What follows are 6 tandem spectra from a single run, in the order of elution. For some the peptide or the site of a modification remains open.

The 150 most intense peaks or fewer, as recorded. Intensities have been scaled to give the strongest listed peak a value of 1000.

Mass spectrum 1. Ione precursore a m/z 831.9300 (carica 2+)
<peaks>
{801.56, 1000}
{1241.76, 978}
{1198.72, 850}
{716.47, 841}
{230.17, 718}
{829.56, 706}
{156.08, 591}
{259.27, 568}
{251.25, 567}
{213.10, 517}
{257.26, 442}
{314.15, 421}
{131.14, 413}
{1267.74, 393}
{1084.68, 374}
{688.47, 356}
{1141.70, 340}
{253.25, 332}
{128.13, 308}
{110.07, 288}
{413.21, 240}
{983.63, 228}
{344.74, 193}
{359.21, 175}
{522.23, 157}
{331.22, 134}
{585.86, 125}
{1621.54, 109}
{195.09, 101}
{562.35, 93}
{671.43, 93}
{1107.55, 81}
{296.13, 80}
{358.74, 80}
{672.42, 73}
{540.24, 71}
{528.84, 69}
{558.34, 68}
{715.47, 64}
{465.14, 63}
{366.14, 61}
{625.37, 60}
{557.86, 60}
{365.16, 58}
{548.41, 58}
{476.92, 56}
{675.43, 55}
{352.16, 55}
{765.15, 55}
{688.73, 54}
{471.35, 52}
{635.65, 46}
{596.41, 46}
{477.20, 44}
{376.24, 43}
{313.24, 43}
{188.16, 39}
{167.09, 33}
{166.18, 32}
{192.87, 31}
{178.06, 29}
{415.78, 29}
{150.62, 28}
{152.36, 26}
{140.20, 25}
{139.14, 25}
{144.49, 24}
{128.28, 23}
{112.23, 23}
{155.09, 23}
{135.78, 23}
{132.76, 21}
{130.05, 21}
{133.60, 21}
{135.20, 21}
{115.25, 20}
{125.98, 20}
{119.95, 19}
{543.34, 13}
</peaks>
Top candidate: [+229.1629]-EK[+229.1629]LPGTGGC[+45.9877]TGH with an M+2 precursor, fairly confident, 90%
Precursor neutral mass: 1661.845 Da (M+2 peak)
Identified fragments: 110.07 [imm(H)], 128.13 [tag reporter], 131.14 [tag reporter], 156.08 [y1], 195.09 [y2-H2O], 213.10 [y2], 230.17 [whole tag], 296.13 [y3-H2O], 314.15 [y3], 331.22 [a1], 359.21 [b1], 471.35 [internal K[+229.1629]L], 562.35 [b7-H2O++], 688.47 [a2], 716.47 [b2], 801.56 [a3], 829.56 [b3], 983.63 [b5], 1084.68 [b6], 1141.70 [b7], 1198.72 [b8]

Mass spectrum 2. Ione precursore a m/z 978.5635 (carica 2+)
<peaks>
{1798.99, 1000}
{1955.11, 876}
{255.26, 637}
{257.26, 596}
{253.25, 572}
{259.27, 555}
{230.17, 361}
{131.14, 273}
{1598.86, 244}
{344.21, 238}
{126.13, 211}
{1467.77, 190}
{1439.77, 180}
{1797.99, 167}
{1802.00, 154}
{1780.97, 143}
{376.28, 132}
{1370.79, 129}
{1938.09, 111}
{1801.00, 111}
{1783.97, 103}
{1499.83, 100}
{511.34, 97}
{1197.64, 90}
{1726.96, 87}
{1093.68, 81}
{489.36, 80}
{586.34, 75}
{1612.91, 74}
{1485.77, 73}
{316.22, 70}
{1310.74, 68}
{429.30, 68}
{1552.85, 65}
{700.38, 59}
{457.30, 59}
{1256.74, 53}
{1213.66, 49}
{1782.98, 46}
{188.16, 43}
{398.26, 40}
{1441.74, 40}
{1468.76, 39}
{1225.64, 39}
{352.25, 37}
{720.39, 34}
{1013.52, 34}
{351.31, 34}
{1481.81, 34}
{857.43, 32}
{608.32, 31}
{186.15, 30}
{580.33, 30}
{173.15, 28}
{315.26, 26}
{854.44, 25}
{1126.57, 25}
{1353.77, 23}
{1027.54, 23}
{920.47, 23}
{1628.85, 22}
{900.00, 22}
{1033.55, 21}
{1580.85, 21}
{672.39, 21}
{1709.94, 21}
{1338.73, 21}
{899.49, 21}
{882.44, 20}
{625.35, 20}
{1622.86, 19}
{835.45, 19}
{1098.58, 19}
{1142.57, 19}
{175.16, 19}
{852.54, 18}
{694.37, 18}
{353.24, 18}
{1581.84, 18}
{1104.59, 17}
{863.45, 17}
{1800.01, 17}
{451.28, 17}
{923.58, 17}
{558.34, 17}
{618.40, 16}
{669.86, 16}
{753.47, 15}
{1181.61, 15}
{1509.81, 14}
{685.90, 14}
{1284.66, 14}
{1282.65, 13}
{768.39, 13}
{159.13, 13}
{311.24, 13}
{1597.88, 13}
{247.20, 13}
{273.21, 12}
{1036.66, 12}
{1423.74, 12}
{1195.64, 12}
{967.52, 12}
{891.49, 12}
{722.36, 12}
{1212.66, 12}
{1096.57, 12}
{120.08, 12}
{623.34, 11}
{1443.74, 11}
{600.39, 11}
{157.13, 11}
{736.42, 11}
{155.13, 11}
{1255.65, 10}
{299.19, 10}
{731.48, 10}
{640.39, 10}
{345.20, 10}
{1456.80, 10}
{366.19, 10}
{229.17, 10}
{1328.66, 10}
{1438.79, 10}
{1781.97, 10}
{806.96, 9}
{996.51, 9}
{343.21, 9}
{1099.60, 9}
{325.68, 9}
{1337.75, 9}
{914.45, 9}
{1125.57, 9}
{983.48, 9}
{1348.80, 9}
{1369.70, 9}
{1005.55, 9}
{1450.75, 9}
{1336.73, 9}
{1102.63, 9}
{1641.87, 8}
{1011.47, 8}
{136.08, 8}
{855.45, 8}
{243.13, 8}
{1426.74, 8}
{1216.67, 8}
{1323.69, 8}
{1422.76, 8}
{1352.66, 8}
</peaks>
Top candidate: none found
Precursor neutral mass: 1955.112 Da

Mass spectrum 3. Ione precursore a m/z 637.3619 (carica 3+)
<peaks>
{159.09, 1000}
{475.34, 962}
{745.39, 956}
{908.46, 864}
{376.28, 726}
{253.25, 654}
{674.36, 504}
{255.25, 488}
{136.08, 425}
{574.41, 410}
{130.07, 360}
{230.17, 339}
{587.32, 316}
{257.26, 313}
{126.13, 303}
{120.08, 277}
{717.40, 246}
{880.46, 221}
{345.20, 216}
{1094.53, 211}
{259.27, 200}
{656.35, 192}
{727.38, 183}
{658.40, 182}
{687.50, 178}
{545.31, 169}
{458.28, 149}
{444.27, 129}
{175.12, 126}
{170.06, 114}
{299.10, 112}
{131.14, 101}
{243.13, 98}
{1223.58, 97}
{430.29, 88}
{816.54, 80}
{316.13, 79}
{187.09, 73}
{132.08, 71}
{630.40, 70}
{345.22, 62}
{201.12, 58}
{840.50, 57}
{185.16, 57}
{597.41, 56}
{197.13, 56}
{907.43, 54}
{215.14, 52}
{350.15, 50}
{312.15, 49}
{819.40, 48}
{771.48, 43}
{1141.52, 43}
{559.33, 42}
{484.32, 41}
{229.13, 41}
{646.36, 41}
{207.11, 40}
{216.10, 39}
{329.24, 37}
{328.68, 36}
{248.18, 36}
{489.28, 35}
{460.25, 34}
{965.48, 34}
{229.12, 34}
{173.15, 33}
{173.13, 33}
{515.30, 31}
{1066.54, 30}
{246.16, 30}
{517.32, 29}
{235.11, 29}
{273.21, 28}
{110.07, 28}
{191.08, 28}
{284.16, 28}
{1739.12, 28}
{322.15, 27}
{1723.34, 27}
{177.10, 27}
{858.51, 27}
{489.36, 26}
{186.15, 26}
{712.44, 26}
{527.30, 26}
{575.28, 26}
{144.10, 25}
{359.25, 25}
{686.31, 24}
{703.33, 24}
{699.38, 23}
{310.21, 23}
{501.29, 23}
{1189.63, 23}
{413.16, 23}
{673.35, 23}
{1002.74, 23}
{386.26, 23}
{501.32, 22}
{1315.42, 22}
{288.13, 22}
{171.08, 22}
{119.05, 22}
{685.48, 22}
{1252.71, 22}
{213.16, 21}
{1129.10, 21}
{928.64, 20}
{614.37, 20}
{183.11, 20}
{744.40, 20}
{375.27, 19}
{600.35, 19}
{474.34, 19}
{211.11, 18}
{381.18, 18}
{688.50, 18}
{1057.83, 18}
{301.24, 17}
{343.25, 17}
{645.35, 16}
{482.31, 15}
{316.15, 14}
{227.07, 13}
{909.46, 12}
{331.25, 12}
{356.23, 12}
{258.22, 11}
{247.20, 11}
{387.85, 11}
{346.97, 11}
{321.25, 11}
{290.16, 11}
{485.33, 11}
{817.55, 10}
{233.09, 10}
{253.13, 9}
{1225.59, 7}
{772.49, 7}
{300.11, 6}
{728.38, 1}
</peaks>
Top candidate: (+229.16)-DIESAYWQ(+0.98)LVVK(+229.16), fairly confident, 90%
Organism: Pisum sativum | Precursor neutral mass: 1909.064 Da
Identified fragments: 126.13 [tag reporter], 131.14 [tag reporter], 136.08 [imm(Y)], 159.09 [imm(W)], 185.16 [internal LV-CO], 207.11 [internal AY-CO], 213.16 [internal LV], 215.14 [internal IE-CO], 230.17 [whole tag], 235.11 [internal AY], 243.13 [internal IE], 288.13 [internal WQ(+0.98)-CO], 316.13 [internal WQ(+0.98)], 322.15 [internal YW-CO], 345.20 [b1], 350.15 [internal YW], 359.25 [y1-NH3], 376.28 [y1], 430.29 [a2], 458.28 [b2], 475.34 [y2], 559.33 [a3], 574.41 [y3], 587.32 [b3], 646.36 [a4], 656.35 [b4-H2O], 674.36 [b4], 687.50 [y4], 688.50 [y4 13C], 717.40 [a5], 727.38 [b5-H2O], 728.38 [b5-H2O 13C], 745.39 [b5], 816.54 [y5], 817.55 [y5 13C], 880.46 [a6], 908.46 [b6], 909.46 [b6 13C], 1066.54 [a7], 1094.53 [b7], 1223.58 [b8]

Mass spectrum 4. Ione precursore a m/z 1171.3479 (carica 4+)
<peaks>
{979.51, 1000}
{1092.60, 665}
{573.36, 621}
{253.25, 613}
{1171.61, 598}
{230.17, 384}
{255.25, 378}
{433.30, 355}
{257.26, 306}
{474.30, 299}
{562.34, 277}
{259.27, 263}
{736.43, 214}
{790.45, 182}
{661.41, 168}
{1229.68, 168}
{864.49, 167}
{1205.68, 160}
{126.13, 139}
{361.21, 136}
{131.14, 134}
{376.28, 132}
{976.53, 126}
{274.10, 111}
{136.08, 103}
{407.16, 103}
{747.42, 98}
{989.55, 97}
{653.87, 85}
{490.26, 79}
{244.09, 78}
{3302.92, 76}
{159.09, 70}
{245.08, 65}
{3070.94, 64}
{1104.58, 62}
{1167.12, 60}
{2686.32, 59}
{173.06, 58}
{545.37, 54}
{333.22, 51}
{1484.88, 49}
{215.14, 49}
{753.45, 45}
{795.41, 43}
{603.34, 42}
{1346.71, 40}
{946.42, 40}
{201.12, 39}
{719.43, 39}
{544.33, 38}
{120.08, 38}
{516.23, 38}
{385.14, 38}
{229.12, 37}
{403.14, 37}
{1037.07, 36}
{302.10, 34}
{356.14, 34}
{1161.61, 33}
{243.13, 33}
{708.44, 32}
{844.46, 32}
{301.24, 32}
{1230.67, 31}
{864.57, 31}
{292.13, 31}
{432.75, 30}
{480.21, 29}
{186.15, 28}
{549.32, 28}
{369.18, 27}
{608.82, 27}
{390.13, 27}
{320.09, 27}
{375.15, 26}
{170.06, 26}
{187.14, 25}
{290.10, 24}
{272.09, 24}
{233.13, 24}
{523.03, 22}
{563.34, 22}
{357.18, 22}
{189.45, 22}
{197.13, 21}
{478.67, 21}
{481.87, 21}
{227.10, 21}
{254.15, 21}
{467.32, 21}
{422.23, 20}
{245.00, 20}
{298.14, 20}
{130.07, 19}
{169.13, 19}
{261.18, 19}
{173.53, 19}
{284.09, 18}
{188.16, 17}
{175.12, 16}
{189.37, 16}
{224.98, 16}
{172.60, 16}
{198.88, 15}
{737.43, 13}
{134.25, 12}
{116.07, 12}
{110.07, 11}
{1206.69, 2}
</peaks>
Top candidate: (+229.16)-MLVYQDLLTGDELLSDSYPYK(+229.16)EIEN(+0.98)GM(+15.99)LWEVEGK(+229.16), leaning, 80% or (+229.16)-MLVYQDLLTGDELLSDSYPYK(+229.16)EIENGM(+15.99)LWEVEGK(+229.16) with an M+1 precursor, doubtful, 5%
Organism: Pisum sativum | Precursor neutral mass: 4681.362 Da
Identified fragments (first sequence): 126.13 [tag reporter], 131.14 [tag reporter], 136.08 [imm(Y)], 173.06 [internal GD], 187.14 [internal LT-CO], 197.13 [internal LT-H2O], 201.12 [internal LS], 215.14 [internal LT], 229.12 [internal DL], 230.17 [whole tag], 243.13 [internal EL], 244.09 [internal QD], 245.08 [internal DE], 272.09 [internal SDS-H2O], 274.10 [internal TGD], 284.09 [internal GDE-H2O], 290.10 [internal SDS], 292.13 [internal YQ], 302.10 [internal GDE], 320.09 [internal N(+0.98)GM(+15.99)], 333.22 [a1], 357.18 [internal QDL], 361.21 [b1], 376.28 [y1], 403.14 [internal TGDE], 407.16 [internal YQD], 433.30 [y2], 474.30 [b2], 544.33 [y3-H2O], 545.37 [a3], 562.34 [y3], 563.34 [y3 13C], 573.36 [b3], 661.41 [y4], 708.44 [a4], 736.43 [b4], 737.43 [b4 13C], 747.42 [internal PYK(+229.16)E], 790.45 [y5], 864.49 [b5], 976.53 [y6], 979.51 [b6], 989.55 [internal PYK(+229.16)EIE], 1092.60 [b7], 1205.68 [b8], 1206.69 [b8 13C], 1229.68 [y9-CH4SO], 1230.67 [y9-CH4SO 13C], 1346.71 [b10-NH3]

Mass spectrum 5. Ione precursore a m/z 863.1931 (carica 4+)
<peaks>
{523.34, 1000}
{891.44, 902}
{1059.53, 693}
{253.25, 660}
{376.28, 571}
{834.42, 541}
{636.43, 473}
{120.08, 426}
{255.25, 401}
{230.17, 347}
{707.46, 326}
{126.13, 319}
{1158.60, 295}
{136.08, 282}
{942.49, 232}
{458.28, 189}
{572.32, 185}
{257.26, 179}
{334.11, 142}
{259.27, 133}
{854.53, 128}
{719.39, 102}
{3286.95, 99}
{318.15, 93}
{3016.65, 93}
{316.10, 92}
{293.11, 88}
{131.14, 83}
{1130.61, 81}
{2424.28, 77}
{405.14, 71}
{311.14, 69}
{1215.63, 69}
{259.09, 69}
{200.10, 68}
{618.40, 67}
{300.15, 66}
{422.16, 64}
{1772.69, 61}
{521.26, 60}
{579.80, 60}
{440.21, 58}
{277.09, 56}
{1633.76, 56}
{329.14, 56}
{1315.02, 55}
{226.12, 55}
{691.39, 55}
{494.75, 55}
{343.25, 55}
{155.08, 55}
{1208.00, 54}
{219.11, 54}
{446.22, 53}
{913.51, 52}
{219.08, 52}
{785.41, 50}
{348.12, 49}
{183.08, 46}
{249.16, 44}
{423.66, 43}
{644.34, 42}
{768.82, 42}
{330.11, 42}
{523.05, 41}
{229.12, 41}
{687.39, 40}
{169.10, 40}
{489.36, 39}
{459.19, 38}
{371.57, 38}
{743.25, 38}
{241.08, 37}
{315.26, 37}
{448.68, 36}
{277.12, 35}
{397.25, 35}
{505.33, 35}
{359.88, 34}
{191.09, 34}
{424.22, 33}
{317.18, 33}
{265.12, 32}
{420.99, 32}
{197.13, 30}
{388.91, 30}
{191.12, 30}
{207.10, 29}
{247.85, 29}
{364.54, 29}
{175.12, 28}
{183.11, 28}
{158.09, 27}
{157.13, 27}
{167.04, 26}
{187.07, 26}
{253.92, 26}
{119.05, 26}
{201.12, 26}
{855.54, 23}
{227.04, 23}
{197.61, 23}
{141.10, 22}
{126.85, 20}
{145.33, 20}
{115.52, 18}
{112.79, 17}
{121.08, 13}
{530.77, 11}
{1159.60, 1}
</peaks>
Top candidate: (+229.16)-LDNFDGPAVGEM(+15.99)AVEAQLYEEAFAIFK(+229.16) with an M+1 precursor, confident, 98%
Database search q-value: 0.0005 | Organism: Pisum sativum | Precursor neutral mass: 3448.743 Da (M+1 peak)
Identified fragments: 120.08 [imm(F)], 121.08 [imm(F) 13C], 126.13 [tag reporter], 131.14 [tag reporter], 136.08 [imm(Y)], 141.10 [internal PA-CO], 155.08 [internal GP], 169.10 [internal PA], 187.07 [internal GE], 191.09 [internal M(+15.99)A-CO], 191.12 [internal AF-CO], 200.10 [internal AQ], 201.12 [internal VE-CO], 219.08 [internal M(+15.99)A], 219.11 [internal AF], 226.12 [internal GPA], 229.12 [internal VE], 230.17 [whole tag], 241.08 [internal EE-H2O], 259.09 [internal EE], 265.12 [internal YE-CO], 277.09 [internal EM(+15.99)], 293.11 [internal YE], 300.15 [internal AVE], 311.14 [internal EAQ-H2O], 315.26 [a1], 316.10 [internal GEM(+15.99)-H2O], 318.15 [internal M(+15.99)AV], 329.14 [internal EAQ], 330.11 [internal EM(+15.99)A-H2O], 334.11 [internal GEM(+15.99)], 343.25 [b1], 348.12 [internal EM(+15.99)A], 376.28 [y1], 405.14 [internal GEM(+15.99)A], 422.16 [internal YEE], 458.28 [b2], 505.33 [y2-H2O], 523.34 [y2], 572.32 [b3], 636.43 [y3], 691.39 [a4], 707.46 [y4], 719.39 [b4], 834.42 [b5], 854.53 [y5], 855.54 [y5 13C], 891.44 [b6], 1059.53 [b8], 1130.61 [a9], 1158.60 [b9], 1159.60 [b9 13C], 1215.63 [b10]

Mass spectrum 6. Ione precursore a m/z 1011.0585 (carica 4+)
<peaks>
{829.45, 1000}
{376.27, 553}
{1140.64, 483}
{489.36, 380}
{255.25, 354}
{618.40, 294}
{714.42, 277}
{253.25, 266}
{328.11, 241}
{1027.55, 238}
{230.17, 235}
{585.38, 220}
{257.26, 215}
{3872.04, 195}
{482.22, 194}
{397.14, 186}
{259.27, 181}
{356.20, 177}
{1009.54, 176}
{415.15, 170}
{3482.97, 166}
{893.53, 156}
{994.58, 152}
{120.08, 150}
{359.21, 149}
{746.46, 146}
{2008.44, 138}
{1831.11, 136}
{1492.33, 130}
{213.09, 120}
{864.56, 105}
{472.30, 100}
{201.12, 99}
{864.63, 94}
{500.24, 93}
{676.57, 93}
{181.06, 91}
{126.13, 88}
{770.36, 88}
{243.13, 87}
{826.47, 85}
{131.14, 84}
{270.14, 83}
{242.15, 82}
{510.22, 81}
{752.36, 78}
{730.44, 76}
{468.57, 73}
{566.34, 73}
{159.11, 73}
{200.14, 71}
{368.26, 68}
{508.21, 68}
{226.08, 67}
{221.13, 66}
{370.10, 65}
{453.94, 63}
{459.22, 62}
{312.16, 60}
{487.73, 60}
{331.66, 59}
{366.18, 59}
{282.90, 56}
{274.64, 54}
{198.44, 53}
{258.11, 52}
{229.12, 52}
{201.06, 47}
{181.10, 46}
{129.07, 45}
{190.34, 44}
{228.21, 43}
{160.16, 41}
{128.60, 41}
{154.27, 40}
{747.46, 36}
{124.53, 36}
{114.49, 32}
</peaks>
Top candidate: (+229.16)-ELLEDPTLPDDSLLELLQNLVDIDITFQELK(+229.16) with an M+1 precursor, fairly confident, 85%
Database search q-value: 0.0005 | Organism: Pisum sativum | Precursor neutral mass: 4040.205 Da (M+1 peak)
Identified fragments: 120.08 [imm(F)], 126.13 [tag reporter], 131.14 [tag reporter], 201.12 [internal SL], 213.09 [internal DP], 229.12 [internal DI], 230.17 [whole tag], 242.15 [internal LQ], 243.13 [internal LE], 258.11 [internal QE], 328.11 [internal PDD], 356.20 [internal LQN], 359.21 [b1], 376.27 [y1], 415.15 [internal PDDS], 472.30 [b2], 489.36 [y2], 585.38 [b3], 618.40 [y3], 714.42 [b4], 746.46 [y4], 747.46 [y4 13C], 829.45 [b5], 893.53 [y5], 994.58 [y6], 1027.55 [b7], 1140.64 [b8]

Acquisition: Organism: Lathyrus oleraceus subsp. oleraceus. Experimental condition: material: seed protein isolate. The peptides result from digestion with trypsin. Source instrument: Q Exactive.